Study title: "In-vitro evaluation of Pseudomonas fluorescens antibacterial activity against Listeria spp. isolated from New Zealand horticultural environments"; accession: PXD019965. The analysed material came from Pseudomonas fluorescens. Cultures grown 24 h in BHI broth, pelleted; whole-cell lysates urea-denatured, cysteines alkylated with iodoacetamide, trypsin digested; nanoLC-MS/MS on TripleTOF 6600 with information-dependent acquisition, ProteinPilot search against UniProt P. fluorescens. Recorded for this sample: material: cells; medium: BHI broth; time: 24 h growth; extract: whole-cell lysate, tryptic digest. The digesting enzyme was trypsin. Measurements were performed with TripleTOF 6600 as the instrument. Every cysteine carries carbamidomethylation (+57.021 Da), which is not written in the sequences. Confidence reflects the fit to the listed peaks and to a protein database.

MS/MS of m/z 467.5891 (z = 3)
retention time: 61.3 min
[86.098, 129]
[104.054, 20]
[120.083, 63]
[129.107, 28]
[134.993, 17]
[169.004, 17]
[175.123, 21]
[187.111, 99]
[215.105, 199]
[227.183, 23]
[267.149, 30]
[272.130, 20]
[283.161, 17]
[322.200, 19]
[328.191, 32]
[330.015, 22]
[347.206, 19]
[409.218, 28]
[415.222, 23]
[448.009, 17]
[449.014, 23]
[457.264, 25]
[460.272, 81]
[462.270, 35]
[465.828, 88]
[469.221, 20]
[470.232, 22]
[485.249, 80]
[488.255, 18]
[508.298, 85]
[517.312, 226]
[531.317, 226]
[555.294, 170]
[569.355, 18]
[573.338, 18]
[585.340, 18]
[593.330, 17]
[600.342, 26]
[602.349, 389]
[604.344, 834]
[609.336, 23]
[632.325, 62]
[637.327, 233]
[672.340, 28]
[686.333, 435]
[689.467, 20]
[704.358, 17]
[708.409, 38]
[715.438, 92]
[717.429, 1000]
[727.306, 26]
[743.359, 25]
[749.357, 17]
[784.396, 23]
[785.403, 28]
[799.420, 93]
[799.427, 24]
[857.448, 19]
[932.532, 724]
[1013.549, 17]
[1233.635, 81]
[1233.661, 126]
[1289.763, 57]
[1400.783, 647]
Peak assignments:
460.272,y4
531.317,y5 +A
602.349,y6 +A
715.438,y7 +L
488.255,y9^2 +EM
555.294,b5
686.333,b6 +M
799.420,b7 +L
415.222,y8-NH3^2
409.218,b4-NH3
86.098,L/I immonium
104.054,M immonium
Likeliest peptide: TARPEMLAAEALK
Assignment confidence: 0.99
Formula: C60H105N17O19S
Intensity explained: 24%
Observed mass: 1399.745 Da
Order taken from the database: T1-P4, E10-K13